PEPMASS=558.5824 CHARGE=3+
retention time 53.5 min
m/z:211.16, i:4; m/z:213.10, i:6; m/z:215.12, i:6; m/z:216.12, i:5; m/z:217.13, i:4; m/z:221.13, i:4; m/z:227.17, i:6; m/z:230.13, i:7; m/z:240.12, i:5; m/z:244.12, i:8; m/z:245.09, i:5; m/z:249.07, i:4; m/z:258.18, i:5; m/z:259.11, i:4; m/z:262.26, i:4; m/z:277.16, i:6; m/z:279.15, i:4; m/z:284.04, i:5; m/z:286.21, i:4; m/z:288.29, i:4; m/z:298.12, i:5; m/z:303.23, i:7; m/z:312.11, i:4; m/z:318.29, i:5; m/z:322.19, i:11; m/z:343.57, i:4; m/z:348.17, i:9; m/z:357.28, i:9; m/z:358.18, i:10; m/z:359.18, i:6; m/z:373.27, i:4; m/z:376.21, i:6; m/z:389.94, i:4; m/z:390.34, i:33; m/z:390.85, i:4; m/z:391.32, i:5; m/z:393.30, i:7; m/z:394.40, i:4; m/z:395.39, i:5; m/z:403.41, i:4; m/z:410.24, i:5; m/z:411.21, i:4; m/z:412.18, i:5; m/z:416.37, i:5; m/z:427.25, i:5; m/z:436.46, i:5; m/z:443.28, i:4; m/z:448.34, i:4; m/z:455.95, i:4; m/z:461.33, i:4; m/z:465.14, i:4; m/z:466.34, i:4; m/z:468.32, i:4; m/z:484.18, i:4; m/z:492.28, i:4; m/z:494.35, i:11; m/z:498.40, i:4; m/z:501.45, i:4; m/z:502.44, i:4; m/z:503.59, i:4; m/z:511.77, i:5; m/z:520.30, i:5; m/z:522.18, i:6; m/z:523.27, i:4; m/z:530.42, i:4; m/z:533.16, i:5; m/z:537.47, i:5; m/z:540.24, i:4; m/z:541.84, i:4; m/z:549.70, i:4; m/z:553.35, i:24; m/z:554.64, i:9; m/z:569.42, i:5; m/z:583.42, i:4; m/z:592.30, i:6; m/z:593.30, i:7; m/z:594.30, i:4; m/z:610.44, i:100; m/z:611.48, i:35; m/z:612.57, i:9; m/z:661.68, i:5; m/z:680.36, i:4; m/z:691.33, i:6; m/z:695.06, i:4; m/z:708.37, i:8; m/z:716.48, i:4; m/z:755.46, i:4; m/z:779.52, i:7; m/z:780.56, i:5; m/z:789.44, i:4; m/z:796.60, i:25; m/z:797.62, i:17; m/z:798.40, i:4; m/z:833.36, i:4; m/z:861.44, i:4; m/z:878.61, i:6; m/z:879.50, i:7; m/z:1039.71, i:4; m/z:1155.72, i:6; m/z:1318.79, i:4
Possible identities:
1) VAWYDNEWGYSQR, probability 99%
Modified residues: none | Chemical formula: C77H100N20O23 | Calculated mass: 1672.7270 Da | Precursor mass error: -1.0 ppm | Explained intensity: 34% | Bonds covered: 6 of 12 | Neutral mass: 1672.725 Da
Explained peaks:
ion	m/z
y5	610.44
y5 13C	611.48
y3	390.34
y6	796.60
y4	553.35
b3	357.28
y2	303.23
y3-NH3	373.27
y2-NH3	286.21

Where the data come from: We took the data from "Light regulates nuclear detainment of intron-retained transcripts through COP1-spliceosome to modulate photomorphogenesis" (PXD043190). Species: Arabidopsis thaliana. Experimental condition: genotype: DCS4 overexpression (Flag tag); treatment: immunoprecipitation bait DCS4 (Flag tag). The proteins had been digested by trypsin. Run on Orbitrap Fusion, fragmented with HCD. Low-resolution MS/MS; allow 0.5 m/z on fragment masses.